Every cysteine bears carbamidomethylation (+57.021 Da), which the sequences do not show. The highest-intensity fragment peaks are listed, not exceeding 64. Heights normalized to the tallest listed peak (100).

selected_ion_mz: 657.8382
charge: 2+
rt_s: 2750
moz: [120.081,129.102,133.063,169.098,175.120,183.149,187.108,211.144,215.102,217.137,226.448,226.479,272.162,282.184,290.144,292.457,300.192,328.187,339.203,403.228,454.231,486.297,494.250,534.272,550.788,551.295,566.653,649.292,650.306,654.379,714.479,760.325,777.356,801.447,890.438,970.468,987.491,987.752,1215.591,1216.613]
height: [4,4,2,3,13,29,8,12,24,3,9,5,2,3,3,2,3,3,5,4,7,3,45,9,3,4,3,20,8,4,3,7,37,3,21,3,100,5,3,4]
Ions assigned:
y1 +R	175.120
y2 +D	290.144
y3 +I	403.228
y4 +M	534.272
y5 +D	649.292
y6 +Q	777.356
y7 +L	890.438
y8 +P	987.491
y8++	494.250
y9++ +I	550.788
y10 +D	1215.591
b2 +VD	215.102
b3 +I	328.187
y6-NH3	760.325
y8-NH3	970.468
a2	187.108
a3	300.192
internal-IP-CO	183.149
internal-IP	211.144
internal-PLQ	339.203
internal-PLQD	454.231
y9++ isotope	551.295
Assignment: VDIPLQDMIDR
Assignment confidence: 99%
Mods: none | Elemental formula: C56H95N15O19S | Theoretical neutral mass: 1313.6649 Da | Precursor error: -2.3 ppm | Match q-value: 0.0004

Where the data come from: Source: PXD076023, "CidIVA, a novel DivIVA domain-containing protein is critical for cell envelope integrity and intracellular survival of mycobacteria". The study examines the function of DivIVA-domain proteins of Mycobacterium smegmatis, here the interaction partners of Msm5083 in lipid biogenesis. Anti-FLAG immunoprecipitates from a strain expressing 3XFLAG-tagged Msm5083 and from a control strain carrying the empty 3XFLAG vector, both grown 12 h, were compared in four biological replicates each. Enzyme used for proteolysis: trypsin. Data were collected with HCD fragmentation on orbitrap.